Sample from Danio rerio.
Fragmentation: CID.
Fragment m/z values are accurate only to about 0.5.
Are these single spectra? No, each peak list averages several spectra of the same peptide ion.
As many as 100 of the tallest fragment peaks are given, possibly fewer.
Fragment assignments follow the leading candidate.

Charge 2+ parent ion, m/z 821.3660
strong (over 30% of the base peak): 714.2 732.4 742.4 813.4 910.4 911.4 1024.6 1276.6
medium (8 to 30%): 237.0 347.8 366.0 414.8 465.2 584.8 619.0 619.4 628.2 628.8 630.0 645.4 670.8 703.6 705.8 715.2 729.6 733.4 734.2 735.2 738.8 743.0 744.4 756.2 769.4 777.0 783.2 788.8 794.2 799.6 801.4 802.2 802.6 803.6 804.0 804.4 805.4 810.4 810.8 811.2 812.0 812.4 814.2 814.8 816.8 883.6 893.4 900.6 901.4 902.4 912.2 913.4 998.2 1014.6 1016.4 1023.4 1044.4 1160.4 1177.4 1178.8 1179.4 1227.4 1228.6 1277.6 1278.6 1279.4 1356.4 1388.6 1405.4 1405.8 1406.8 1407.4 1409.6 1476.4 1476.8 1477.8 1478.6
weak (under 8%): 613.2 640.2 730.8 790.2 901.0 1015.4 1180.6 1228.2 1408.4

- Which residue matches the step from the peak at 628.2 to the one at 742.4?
  The gap amounts to 114.2; the matching residue is asparagine (N) at residue mass 114.0.

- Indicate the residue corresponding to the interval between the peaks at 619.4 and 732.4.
  The spacing of 113.0 matches leucine or isoleucine (L/I), whose residue mass is 113.1.

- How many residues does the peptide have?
  15 residues long.

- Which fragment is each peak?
  237.0: y2, 366.0: y3, 465.2: y4, 628.2: y5, 742.4: y6, 813.4: y7, 910.4: y8, 1023.4: y9, 1227.4: y11, 619.4: b6, 732.4: b7, 900.6: b9, 1014.6: b10, 1177.4: b11, 1276.6: b12, 1405.8: b13, 1476.8: b14, 893.4: y8-NH3, 1388.6: b13-NH3, 733.4: b7 isotope, 911.4: y8 isotope, 1015.4: b10 isotope, 1277.6: b12 isotope, 1406.8: b13 isotope, 1477.8: b14 isotope

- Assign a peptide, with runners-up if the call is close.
  TGQQGM(+15.99)LPANYVEAM(+15.99)
Certainty: secure

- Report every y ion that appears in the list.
  y2, y3, y4, y5, y6, y7, y8, y9 and y11.

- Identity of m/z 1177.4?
  The annotation at m/z 1177.4 is b11, which stands for the first 11 residues (TGQQGMLPANY), charge 1+.

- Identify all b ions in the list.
  b6, b7, b9, b10, b11, b12, b13 and b14.